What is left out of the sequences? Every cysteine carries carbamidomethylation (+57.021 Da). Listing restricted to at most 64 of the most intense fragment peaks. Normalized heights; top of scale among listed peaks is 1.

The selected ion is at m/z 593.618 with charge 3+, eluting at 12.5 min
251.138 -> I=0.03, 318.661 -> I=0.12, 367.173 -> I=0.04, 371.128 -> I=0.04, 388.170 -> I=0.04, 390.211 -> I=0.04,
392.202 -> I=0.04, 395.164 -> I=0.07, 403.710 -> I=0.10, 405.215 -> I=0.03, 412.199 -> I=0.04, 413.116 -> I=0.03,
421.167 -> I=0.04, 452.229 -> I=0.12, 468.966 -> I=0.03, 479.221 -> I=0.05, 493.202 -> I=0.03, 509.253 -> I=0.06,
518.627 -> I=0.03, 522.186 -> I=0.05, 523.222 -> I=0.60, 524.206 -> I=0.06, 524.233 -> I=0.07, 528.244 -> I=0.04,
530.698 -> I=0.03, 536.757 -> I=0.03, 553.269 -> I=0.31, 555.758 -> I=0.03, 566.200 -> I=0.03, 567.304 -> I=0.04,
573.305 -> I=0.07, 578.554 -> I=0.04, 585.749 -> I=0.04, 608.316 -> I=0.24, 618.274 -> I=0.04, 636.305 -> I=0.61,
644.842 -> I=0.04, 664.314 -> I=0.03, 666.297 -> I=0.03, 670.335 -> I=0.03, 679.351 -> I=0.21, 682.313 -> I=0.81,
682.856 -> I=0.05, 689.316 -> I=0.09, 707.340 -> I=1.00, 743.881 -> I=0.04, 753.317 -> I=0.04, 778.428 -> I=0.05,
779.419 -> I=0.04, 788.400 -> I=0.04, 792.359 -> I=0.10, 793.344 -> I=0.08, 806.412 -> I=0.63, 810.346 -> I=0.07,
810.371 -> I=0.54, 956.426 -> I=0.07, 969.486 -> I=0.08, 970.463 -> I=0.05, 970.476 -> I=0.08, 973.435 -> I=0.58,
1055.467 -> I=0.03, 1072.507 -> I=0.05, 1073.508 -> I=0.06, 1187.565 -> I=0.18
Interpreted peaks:
452.229,y3 +YNR
553.269,y4 +T
682.313,y5 +E
810.371,y6 +Q
973.435,y7 +Y
1072.507,y8 +V
536.757,y8 2+
395.164,b4
523.222,b5 +Q
636.305,b6 +L
318.661,b6 2+
707.340,b7 +A
806.412,b8 +V
403.710,b8 2+
969.486,b9 +Y
664.314,b12 2+ +QET
792.359,y6-H2O
793.344,y6-NH3
956.426,y7-NH3
1055.467,y8-NH3
528.244,y8-NH3 2+
788.400,b8-H2O
367.173,a4
608.316,a6
679.351,a7
1073.508,y8 iso1
Candidate: HGAEQLAVYQETYNR - almost certain
Mods: none
Elemental formula: C77H115N23O26
Calculated monoisotopic mass: 1777.8384 Da
Matched intensity: 78%
Cleavages seen: 9 of 14
Source protein: Biotin and thiamin synthesis associated (Amuc_1117, B2UR58)
Residues: 152-166
Order not fixed by the main ion series: H1-E4, Y13-R15

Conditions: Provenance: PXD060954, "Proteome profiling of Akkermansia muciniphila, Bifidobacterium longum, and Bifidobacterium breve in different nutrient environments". Derived from Akkermansia muciniphila ATCC BAA-835. Sample details: strain: ATCC BAA-835; treatment: monoculture; medium: BHI base medium; material: cell pellet; time: 24 h. Enzyme: trypsin. The mass spectrometer was timsTOF Pro.